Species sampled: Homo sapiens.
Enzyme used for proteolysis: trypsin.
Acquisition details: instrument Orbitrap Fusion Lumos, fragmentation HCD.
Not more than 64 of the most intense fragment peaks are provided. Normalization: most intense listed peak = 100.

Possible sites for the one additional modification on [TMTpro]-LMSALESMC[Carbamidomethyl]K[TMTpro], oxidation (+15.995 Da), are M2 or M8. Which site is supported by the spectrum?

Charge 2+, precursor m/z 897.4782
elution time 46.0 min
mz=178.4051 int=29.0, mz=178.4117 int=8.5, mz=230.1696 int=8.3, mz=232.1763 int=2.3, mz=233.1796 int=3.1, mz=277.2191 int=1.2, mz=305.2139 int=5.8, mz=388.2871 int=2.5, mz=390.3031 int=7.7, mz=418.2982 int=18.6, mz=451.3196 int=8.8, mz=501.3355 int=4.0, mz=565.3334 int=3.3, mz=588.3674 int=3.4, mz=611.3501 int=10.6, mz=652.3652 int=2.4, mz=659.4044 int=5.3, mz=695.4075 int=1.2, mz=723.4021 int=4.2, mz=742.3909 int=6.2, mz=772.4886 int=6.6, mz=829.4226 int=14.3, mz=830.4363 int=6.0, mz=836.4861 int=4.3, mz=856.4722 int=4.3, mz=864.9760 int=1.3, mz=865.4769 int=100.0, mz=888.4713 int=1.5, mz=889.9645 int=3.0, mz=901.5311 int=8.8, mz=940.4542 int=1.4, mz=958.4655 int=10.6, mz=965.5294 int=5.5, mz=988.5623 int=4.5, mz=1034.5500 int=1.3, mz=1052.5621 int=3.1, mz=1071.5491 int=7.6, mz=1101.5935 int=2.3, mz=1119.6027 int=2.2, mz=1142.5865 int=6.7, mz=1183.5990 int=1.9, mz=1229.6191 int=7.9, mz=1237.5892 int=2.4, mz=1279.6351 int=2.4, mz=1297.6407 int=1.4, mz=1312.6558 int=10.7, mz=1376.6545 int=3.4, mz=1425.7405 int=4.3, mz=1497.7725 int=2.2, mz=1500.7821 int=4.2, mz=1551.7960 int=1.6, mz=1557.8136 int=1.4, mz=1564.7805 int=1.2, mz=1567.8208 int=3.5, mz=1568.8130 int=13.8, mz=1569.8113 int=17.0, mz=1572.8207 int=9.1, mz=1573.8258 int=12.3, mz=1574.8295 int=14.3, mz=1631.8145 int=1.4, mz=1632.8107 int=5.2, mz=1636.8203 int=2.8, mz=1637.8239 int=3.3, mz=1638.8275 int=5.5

The modification must be on M2, not on M8, to fit y4 at 829.4226, y5 at 958.4655 and y8 at 1229.6191. Localized to M2: [TMTpro]-LM[Oxidation]SALESMC[Carbamidomethyl]K[TMTpro].

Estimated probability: 0.99
Ions assigned: {"intact tag": 305.2139, "a1": 390.3031, "b1": 418.2982, "y1": 451.3196, "b2-CH4SO": 501.3355, "b2": 565.3334, "b3-CH4SO": 588.3674, "y2": 611.3501, "b3": 652.3652, "b4-CH4SO": 659.4044, "a4": 695.4075, "b4": 723.4021, "y3": 742.3909, "b5-CH4SO": 772.4886, "y4": 829.4226, "b5": 836.4861, "parent-CH4SO(2+)": 865.4769, "parent-H2O(2+)": 888.4713, "b6-CH4SO": 901.5311, "y5-H2O": 940.4542, "y5": 958.4655, "b6": 965.5294, "b7-CH4SO": 988.5623, "b7-H2O": 1034.5500, "b7": 1052.5621, "y6": 1071.5491, "b8-CH4SO": 1119.6027, "y7": 1142.5865, "b8": 1183.5990, "y8": 1229.6191, "b9-CH4SO": 1279.6351, "y9-CH4SO": 1312.6558, "y9": 1376.6545}